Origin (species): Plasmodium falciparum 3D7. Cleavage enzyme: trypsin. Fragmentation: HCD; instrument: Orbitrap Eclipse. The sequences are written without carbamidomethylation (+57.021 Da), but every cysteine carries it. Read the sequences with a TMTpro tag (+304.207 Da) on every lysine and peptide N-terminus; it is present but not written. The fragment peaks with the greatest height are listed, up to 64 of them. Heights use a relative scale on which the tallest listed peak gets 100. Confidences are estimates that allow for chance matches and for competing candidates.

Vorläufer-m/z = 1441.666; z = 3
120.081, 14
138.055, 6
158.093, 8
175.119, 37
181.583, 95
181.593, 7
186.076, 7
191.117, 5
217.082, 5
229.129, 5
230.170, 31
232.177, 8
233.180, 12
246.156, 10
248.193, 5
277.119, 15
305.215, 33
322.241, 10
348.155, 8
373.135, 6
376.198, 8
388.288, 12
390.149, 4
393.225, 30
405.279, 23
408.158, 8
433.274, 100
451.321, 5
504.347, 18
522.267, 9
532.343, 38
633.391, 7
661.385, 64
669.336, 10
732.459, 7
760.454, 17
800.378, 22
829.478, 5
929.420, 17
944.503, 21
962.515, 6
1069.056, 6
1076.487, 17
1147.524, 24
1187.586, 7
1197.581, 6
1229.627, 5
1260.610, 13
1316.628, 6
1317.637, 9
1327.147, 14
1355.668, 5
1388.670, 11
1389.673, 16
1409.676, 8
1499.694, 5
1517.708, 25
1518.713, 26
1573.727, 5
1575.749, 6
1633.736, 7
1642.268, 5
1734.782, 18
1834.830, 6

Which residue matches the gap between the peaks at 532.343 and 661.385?
Gap 129.042: glutamate (E), residue mass 129.043.

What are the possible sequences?
1. QVEVS(+79.97)DNEEAADKEEEVTDEQLAFEMFEFAR, probability 0.85
2. QVEVSDNEEAADKEEEVT(+79.97)DEQLAFEMFEFAR, probability 0.10
The doubt is over which residue is modified.

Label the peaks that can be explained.
m/z 433.274: b1
m/z 661.385: b3
m/z 532.343: b2
m/z 175.119: y1
m/z 305.215: whole tag
m/z 393.225: y3
m/z 1518.713: y12 13C
m/z 1517.708: y12
m/z 1147.524: y9
m/z 405.279: a1
m/z 800.378: y6
m/z 944.503: b6-H3PO4
m/z 504.347: a2
m/z 929.420: y7
m/z 760.454: b4
m/z 1076.487: y8
m/z 1389.673: y11 13C
m/z 277.119: internal-FE
m/z 120.081: immonium F
m/z 1260.610: y10
m/z 1388.670: y11
m/z 669.336: y5
m/z 246.156: y2
m/z 522.267: y4
m/z 1317.637: y19-H2O 2+
m/z 376.198: y3-NH3
m/z 348.155: internal-AFE
m/z 158.093: y1-NH3
m/z 408.158: internal-FEM
m/z 633.391: a3
m/z 732.459: a4
m/z 1187.586: b8-H3PO4
m/z 373.135: internal-NEE
m/z 1316.628: b9-H3PO4
m/z 229.129: y2-NH3
m/z 829.478: b5-H3PO4
m/z 1573.727: b12-H3PO4
m/z 1499.694: y12-H2O
m/z 217.082: internal-TD
m/z 390.149: internal-FEM-H2O

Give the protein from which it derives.
Tetratricopeptide repeat protein, putative (PF3D7_1205600, Q8I5Y9), residues 107 to 137.

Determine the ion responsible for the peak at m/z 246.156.
Assignment for m/z 246.156: y2, i.e. the last 2 residues (AR), charge 1+.